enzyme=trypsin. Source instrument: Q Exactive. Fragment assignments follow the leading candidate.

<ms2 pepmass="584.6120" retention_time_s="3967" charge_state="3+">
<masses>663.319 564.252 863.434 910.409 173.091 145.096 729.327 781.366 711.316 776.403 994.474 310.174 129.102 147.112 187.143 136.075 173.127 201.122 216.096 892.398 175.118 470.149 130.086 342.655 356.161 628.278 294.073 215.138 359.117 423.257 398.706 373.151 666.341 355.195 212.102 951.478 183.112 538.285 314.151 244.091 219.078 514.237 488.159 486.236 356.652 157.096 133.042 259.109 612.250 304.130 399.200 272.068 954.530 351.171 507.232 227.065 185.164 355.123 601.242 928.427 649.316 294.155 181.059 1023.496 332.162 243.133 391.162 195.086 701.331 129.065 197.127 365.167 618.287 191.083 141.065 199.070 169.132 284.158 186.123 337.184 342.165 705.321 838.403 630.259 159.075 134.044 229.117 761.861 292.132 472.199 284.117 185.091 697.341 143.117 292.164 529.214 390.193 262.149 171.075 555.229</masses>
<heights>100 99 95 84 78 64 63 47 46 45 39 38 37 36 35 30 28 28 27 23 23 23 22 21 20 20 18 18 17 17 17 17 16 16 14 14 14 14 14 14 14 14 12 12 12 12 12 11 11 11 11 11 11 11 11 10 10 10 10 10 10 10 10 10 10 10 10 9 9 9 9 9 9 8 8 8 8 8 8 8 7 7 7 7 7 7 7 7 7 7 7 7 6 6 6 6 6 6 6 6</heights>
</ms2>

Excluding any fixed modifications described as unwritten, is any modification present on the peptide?
The answer is no.

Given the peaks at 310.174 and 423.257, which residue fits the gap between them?
The gap is 113.083, which matches leucine or isoleucine (L/I), residue mass 113.084.

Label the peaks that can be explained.
129.102 = a2; 130.086 = y1-NH3; 136.075 = Y immonium; 147.112 = y1; 157.096 = b2; 292.164 = y2-H2O; 294.155 = b3; 310.174 = y2; 351.171 = b4; 356.161 = b7-H2O++; 356.652 = b7-NH3++; 359.117 = DQD internal; 365.167 = b7++; 423.257 = y3; 472.199 = DQDL internal; 488.159 = EDQD internal; 514.237 = b5; 538.285 = y4; 628.278 = b6; 649.316 = y5-NH3; 666.341 = y5; 701.331 = y11++; 711.316 = b7-H2O; 729.327 = b7; 781.366 = y6; 892.398 = y7-H2O; 910.409 = y7; 1023.496 = y8

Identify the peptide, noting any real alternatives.
#1 VGHGYNTLEDQDLYK (firm, 99%)
Looks chimeric with: TAMSLVGNMSR (2+, m/z 583.79): 173.091 = b2; 175.118 = y1; 262.149 = y2; 304.130 = b3; 391.162 = b4; 507.232 = y4; 564.252 = y5; 663.319 = y6; 776.403 = y7; 863.434 = y8; 994.474 = y9